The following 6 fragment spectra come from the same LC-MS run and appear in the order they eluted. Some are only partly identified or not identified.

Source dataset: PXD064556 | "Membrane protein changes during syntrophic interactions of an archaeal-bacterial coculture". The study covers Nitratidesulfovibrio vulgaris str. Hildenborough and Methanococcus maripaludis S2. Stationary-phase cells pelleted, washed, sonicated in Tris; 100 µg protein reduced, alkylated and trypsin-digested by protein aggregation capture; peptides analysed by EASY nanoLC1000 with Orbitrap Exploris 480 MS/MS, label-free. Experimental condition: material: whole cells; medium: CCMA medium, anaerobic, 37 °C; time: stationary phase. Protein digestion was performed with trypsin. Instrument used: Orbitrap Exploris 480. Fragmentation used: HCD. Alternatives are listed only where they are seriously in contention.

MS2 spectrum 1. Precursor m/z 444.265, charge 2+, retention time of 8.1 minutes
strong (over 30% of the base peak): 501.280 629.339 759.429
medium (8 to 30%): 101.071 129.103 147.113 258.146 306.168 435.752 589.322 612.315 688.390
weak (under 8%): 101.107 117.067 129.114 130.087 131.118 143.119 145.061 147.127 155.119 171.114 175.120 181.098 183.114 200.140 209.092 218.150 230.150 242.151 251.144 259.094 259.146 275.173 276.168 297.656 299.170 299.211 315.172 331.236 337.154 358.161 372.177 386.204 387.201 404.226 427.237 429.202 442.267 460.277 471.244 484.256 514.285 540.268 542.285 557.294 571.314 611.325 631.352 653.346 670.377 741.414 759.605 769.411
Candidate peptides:
- KAVEELAK	99%
Molecular formula: C39H70N10O13
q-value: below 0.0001
Residues the ladder does not order: none
Labelled peaks: 147.113 y1 +K | 218.150 y2 +A | 331.236 y3 +L | 460.277 y4 +E | 589.322 y5 +E | 688.390 y6 +V | 759.429 y7 +A | 200.140 b2 +KA | 299.211 b3 +V | 557.294 b5 +EE | 670.377 b6 +L | 741.414 b7 +A | 129.103 y1-H2O | 130.087 y1-NH3 | 442.267 y4-H2O | 571.314 y5-H2O | 183.114 b2-NH3 | 540.268 b5-NH3 | 653.346 b6-NH3 | 101.107 a1 | 435.752 precursor-NH3^2+ | 358.161 internal VEE | 372.177 internal EEL | 429.202 internal AVEE | 471.244 internal VEEL
Probable co-eluting peptide: SGIQPQTR [z=2] - 145.061 b2 | 175.120 y1 | 258.146 b3 | 276.168 y2 | 386.204 b4 | 404.226 y3 | 501.280 y4 | 629.339 y5

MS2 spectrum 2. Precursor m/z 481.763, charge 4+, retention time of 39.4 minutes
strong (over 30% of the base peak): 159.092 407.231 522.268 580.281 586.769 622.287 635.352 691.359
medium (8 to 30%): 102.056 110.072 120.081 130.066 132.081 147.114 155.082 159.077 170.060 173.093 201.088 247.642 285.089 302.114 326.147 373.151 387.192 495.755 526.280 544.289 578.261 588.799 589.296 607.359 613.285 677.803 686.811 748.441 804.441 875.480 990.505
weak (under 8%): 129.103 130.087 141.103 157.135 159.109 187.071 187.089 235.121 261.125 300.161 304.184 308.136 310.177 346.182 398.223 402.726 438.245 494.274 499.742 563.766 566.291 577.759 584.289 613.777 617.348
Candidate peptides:
- STHPVLIWDALFHPYK	99%
Molecular formula: C94H134N22O22
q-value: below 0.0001
Residues the ladder does not order: S1-H3, P4-V5
Labelled peaks: 147.114 y1 +K | 310.177 y2 +Y | 407.231 y3 +P | 544.289 y4 +H | 691.359 y5 +F | 346.182 y5^2+ | 804.441 y6 +L | 402.726 y6^2+ | 875.480 y7 +A | 438.245 y7^2+ | 990.505 y8 +D | 495.755 y8^2+ | 588.799 y9^2+ +W | 326.147 b3 +STH | 522.268 b5 +PV | 635.352 b6 +L | 748.441 b7 +I | 129.103 y1-H2O | 130.087 y1-NH3 | 526.280 y4-H2O | 580.281 y9-NH3^2+ | 308.136 b3-H2O | 617.348 b6-H2O | 494.274 a5 | 607.359 a6 | 159.077 internal DA-CO | 187.071 internal DA | 235.121 internal HP | 261.125 internal PY | 302.114 internal WD | 373.151 internal WDA | 398.223 internal LFH | 110.072 immonium H | 120.081 immonium F | 159.092 immonium W | 589.296 y9^2+ iso1

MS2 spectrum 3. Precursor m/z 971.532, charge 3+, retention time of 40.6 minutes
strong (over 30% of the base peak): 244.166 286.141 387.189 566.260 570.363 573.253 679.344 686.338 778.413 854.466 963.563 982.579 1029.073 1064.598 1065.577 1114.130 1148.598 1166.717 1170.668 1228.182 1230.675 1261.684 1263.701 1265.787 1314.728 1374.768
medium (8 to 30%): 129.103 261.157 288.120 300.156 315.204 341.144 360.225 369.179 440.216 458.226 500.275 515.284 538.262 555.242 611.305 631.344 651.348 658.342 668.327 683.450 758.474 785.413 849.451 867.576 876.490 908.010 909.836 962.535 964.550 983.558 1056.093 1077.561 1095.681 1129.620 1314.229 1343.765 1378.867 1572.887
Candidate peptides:
- ADVTADIVAELNKTQITFKPIEAEAPK	99%
Molecular formula: C130H214N32O43
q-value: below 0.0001
Residues the ladder does not order: A1-V3, N12-Q15, T17-K19, P20-E22, A23-E24, P26-K27
Labelled peaks: 244.166 y2 +PK | 315.204 y3 +A | 515.284 y5 +AE | 854.466 y8 +PIE | 1230.675 y11 +TFK | 1343.765 y12 +I | 908.010 y16^2+ | 964.550 y17^2+ +L | 1029.073 y18^2+ +E | 1064.598 y19^2+ +A | 1114.130 y20^2+ +V | 1170.668 y21^2+ +I | 1228.182 y22^2+ +D | 1263.701 y23^2+ +A | 1314.229 y24^2+ +T | 876.490 y24^3+ | 286.141 b3 +ADV | 387.189 b4 +T | 458.226 b5 +A | 573.253 b6 +D | 686.338 b7 +I | 785.413 b8 +V | 129.103 y1-H2O | 369.179 b4-H2O | 440.216 b5-H2O | 555.242 b6-H2O | 668.327 b7-H2O | 658.342 a7 | 288.120 internal TAD | 300.156 internal ADI | 611.305 internal PIEAEA | 1314.728 y24^2+ iso1

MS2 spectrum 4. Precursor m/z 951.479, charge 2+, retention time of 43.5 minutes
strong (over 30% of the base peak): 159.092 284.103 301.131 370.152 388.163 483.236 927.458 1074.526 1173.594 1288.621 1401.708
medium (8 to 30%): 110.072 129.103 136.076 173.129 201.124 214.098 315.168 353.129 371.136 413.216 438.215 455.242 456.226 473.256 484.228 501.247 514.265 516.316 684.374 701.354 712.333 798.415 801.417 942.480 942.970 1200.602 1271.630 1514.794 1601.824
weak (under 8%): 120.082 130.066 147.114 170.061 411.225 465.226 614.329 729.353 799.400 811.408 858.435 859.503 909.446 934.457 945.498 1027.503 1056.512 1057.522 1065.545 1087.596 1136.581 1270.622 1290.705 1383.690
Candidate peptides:
- WNSIIDVFENGLTHEK	99%
Molecular formula: C86H128N22O27
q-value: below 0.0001
Residues the ladder does not order: G11-L12, H14-E15
Labelled peaks: 147.114 y1 +K | 413.216 y3 +HE | 514.265 y4 +T | 684.374 y6 +GL | 798.415 y7 +N | 927.458 y8 +E | 1074.526 y9 +F | 1173.594 y10 +V | 1288.621 y11 +D | 1401.708 y12 +I | 701.354 y12^2+ | 1514.794 y13 +I | 1601.824 y14 +S | 801.417 y14^2+ | 858.435 y15^2+ +N | 301.131 b2 +WN | 388.163 b3 +S | 501.247 b4 +I | 614.329 b5 +I | 729.353 b6 +D | 129.103 y1-H2O | 909.446 y8-H2O | 1056.512 y9-H2O | 1270.622 y11-H2O | 1383.690 y12-H2O | 284.103 b2-NH3 | 370.152 b3-H2O | 371.136 b3-NH3 | 483.236 b4-H2O | 712.333 b6-NH3 | 811.408 b7-NH3 | 473.256 a4 | 942.480 precursor-H2O^2+ | 942.970 precursor-NH3^2+ | 173.129 internal SI-CO | 201.124 internal SI | 315.168 internal NSI | 110.072 immonium H | 120.082 immonium F | 159.092 immonium W | 1057.522 y9-H2O iso1 | 1271.630 y11-H2O iso1

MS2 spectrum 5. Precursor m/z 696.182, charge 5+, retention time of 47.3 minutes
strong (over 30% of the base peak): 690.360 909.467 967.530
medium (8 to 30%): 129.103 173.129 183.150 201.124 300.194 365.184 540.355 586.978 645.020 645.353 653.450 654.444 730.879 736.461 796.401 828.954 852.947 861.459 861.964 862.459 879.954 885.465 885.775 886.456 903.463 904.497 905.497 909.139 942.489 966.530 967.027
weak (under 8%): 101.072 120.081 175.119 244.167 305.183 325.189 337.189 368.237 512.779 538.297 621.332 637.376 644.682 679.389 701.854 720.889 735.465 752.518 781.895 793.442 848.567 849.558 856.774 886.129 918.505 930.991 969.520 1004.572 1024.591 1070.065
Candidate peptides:
- KAVLQLVASNEGKGQALDDVAEEIENILREPK	60%
Labelled peaks: 244.167 y2 +PK | 720.889 y12^2+ | 885.465 y15^2+ +DDV | 1070.065 y19^2+ | 909.139 y25^3+ | 540.355 b5 | 653.450 b6 +L | 752.518 b7 +V | 969.520 b19^2+ | 129.103 y1-H2O | 735.465 b7-NH3 | 368.237 b7-NH3^2+ | 101.072 immonium Q

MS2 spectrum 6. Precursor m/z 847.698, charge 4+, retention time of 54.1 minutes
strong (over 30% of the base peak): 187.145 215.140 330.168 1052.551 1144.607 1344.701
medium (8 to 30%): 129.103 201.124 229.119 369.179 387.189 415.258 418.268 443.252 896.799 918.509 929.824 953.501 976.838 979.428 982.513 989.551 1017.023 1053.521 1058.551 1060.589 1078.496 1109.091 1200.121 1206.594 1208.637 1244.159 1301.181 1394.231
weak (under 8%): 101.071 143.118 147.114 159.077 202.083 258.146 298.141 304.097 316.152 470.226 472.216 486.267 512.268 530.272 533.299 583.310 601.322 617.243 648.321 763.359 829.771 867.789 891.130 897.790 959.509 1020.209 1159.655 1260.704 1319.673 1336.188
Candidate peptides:
- TLDISAVSNAQAIADEVEKILKVSEDDDTAVK	99%
Molecular formula: C144H243N37O56
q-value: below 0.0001
Residues the ladder does not order: T1-L2, E16-I20, S24-E25, T29-V31
Labelled peaks: 147.114 y1 +K | 418.268 y4 +TAV | 533.299 y5 +D | 648.321 y6 +D | 763.359 y7 +D | 979.428 y9 +SE | 1078.496 y10 +V | 1206.594 y11 +K | 1319.673 y12 +L | 959.509 y17^2+ | 1017.023 y18^2+ +D | 1052.551 y19^2+ +A | 1109.091 y20^2+ +I | 1144.607 y21^2+ +A | 1208.637 y22^2+ +Q | 1244.159 y23^2+ +A | 829.771 y23^3+ | 1301.181 y24^2+ +N | 867.789 y24^3+ | 1344.701 y25^2+ +S | 896.799 y25^3+ | 1394.231 y26^2+ +V | 929.824 y26^3+ | 953.501 y27^3+ +A | 982.513 y28^3+ +S | 1020.209 y29^3+ +I | 1058.551 y30^3+ +D | 215.140 b2 +TL | 330.168 b3 +D | 443.252 b4 +I | 601.322 b6 +SA | 129.103 y1-H2O | 201.124 y4-NH3^2+ | 258.146 y5-H2O^2+ | 316.152 y6-NH3^2+ | 1200.121 y22-NH3^2+ | 1336.188 y25-NH3^2+ | 512.268 b5-H2O | 583.310 b6-H2O | 187.145 a2 | 415.258 a4 | 159.077 internal SA | 202.083 internal SN | 229.119 internal LD | 387.189 internal DISA | 101.071 immonium Q
Probable co-eluting peptide: DMGMTVAAGMAIQVTAK [z=2] - 304.097 b3 | 989.551 y10 | 1060.589 y11 | 1159.655 y12 | 1260.704 y13